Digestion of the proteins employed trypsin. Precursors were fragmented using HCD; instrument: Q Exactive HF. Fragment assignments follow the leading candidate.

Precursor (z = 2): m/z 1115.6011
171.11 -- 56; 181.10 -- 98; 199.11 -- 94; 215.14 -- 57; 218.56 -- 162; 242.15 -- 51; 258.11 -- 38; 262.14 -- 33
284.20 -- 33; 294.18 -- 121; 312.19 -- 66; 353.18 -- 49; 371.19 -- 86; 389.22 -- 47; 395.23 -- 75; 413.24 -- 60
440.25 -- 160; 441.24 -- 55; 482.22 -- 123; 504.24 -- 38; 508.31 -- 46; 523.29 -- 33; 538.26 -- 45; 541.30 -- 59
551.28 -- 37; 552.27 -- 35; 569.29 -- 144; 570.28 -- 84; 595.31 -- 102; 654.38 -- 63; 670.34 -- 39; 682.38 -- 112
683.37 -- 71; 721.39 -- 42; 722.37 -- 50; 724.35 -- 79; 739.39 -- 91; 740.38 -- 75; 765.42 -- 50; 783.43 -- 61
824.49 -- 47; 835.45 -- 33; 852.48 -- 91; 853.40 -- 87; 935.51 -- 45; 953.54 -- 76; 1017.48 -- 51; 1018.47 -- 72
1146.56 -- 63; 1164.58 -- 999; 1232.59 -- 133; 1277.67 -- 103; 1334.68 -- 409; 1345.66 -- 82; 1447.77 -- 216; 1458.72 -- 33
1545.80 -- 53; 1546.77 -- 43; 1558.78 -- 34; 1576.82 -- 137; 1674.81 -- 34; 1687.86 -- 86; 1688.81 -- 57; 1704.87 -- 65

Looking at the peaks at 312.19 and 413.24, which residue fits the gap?
Here the gap is 101.05, a match for threonine (T) with its residue mass of 101.05.

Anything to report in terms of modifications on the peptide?
The answer is no.

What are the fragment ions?
262.14 y2 +DK, 482.22 y4 +GY, 595.31 y5 +L, 724.35 y6 +E, 853.40 y7 +E, 1164.58 y10 +PTI, 1277.67 y11 +I, 1334.68 y12 +G, 1447.77 y13 +L, 1576.82 y14 +E, 1704.87 y15 +Q, 215.14 b2 +IT, 312.19 b3 +P, 413.24 b4 +T, 654.38 b6 +LQ, 783.43 b7 +E, 953.54 b9 +LG, 1146.56 y10-H2O, 1558.78 y14-H2O, 1687.86 y15-NH3, 294.18 b3-H2O, 395.23 b4-H2O, 508.31 b5-H2O, 765.42 b7-H2O, 935.51 b9-H2O, 284.20 a3, 171.11 internal-LG, 181.10 internal-TP-H2O, 199.11 internal-TP, 242.15 internal-LQ, 258.11 internal-QE, 353.18 internal-LQE-H2O, 371.19 internal-LQE, 440.25 internal-PTLQ, 441.24 internal-PTIE, 569.29 internal-PTLQE, 682.38 internal-PTLQEL

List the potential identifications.
ITPTLQELGIPTIEELGYDK (prob. 99%)

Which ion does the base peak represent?
What appears at m/z 1164.58 is y10, namely the last 10 residues (PTIEELGYDK), charge 1+.